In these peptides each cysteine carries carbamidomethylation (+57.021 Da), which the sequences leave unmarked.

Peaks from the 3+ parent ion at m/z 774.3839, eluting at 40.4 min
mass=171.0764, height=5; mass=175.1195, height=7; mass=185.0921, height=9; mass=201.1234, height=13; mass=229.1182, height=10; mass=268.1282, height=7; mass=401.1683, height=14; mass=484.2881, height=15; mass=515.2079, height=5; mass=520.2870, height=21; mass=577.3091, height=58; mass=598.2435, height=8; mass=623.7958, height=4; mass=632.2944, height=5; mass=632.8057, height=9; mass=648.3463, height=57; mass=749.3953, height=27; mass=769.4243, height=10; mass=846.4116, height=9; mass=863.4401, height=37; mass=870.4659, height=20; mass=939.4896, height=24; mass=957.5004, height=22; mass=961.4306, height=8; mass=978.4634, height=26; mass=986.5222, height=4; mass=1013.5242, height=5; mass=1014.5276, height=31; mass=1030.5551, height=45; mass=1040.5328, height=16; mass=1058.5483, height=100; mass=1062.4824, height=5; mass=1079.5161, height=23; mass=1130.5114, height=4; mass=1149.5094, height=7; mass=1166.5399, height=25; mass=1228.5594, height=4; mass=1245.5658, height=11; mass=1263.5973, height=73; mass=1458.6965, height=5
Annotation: 175.12: y1 +R; 520.29: y4 +PTF; 577.31: y5 +G; 648.35: y6 +A; 749.40: y7 +T; 863.44: y8 +N; 978.46: y9 +D; 1079.52: y10 +T; 1166.54: y11 +S; 1263.60: y12 +P; 632.29: y12(2+); 229.12: b2 +DL; 484.29: b4 +VR; 769.42: b7 +PST; 870.47: b8 +T; 957.50: b9 +S; 1058.55: b10 +T; 1458.70: b14; 846.41: y8-NH3; 961.43: y9-NH3; 1062.48: y10-NH3; 1149.51: y11-NH3; 623.80: y12-NH3(2+); 939.49: b9-H2O; 1040.53: b10-H2O; 201.12: a2; 1030.56: a10; 185.09: PS internal; 401.17: PSTD internal; 515.21: PSTDN internal
Proposed peptide: DLVRPSTTSTPSTDNTAGPTFR
Confidence: almost certain
Other possibilities: none in contention
Mods: none
Formula: C97H157N29O37
Precursor error: +0.2 ppm
Matched intensity: 89%
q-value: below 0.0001
Protein: Uncharacterized protein (SMACR_00206, A0A8S9A4A3)
Residues: 108-129
Taxon: Sordaria macrospora
Neutral mass: 2320.130 Da
Order taken from the database: D1-L2, V3-R4, P5-T7, P19-F21

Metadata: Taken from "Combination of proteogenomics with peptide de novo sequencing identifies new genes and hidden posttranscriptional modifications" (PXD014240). Taxon: Sordaria macrospora. The sample: strain: R19027 (wild type); genotype: wild type; genome: PRJNA391581; material: mycelium; time: 7 days; medium: BMM liquid medium; method: trypsin digestion, pH 8. The digesting enzyme was trypsin.